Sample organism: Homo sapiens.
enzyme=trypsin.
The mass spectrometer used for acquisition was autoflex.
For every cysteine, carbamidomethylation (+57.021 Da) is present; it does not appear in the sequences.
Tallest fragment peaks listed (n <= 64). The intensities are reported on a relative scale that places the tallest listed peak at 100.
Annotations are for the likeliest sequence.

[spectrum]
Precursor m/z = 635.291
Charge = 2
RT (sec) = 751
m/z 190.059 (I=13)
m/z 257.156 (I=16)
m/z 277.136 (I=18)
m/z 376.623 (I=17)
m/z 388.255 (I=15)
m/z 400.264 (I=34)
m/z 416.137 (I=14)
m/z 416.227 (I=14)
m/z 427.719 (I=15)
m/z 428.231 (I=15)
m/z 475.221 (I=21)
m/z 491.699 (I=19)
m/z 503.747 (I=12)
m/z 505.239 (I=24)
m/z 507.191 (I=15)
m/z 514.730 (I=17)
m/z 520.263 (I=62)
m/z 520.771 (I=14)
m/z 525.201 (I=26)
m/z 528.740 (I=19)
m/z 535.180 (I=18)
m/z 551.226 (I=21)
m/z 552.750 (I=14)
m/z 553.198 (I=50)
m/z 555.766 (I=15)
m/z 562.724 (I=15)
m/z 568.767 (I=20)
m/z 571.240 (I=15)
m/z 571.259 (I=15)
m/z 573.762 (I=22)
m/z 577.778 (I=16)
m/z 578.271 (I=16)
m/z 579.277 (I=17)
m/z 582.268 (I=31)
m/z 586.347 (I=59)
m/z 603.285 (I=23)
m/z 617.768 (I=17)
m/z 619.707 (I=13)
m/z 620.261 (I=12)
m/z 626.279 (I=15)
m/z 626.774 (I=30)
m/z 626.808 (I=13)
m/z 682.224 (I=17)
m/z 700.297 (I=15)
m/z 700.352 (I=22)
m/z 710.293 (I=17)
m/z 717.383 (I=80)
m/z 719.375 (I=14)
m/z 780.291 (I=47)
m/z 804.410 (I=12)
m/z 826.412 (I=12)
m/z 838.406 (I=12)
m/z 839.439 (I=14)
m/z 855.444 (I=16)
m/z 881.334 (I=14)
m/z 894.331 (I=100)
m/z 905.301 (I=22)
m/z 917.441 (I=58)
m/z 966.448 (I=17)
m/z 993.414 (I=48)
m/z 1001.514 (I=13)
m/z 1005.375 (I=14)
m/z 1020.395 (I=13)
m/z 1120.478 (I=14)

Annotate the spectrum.
y5+ 717.383, y8++ 520.263, y4+ 586.347, b5+ 553.198, y3+ 400.264, parent-NH3++ 626.774, a5+ 525.201, y5-NH3+ 700.352, y9-H2O++ 568.767, b5-H2O+ 535.180, y9++ 577.778, y6++ 427.719, parent-H2O++ 626.279, b4+ 416.137

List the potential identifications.
1) DDGQHMWRPK	near certain, 99%

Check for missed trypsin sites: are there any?
No.

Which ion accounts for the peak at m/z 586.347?
The peak at m/z 586.347 is assigned to y4+, which represents the last 4 residues (WRPK), charge 1+.